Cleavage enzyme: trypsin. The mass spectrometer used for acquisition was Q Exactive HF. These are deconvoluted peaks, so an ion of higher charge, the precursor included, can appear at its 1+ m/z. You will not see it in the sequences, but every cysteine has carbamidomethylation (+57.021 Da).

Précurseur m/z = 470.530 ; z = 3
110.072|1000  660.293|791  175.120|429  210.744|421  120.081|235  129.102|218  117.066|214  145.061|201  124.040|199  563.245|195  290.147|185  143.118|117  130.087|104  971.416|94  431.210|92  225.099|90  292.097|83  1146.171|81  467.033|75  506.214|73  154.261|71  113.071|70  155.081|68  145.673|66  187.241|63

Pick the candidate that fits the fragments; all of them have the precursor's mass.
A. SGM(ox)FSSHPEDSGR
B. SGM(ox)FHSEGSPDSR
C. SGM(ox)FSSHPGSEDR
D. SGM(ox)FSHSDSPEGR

The peptide is SGM(ox)FSSHPGSEDR (C). Match counts for b and y ions: 6 for A, 4 for B, 8 for C and 5 for D.

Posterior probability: 99%
Ion assignments: 110.07 immonium H; 117.07 a2; 120.08 immonium F; 145.06 b2; 155.08 internal PG; 175.12 y1; 225.10 internal SH; 290.15 y2; 292.10 b3; 506.21 y4; 563.25 y5; 660.29 y6; 971.42 y9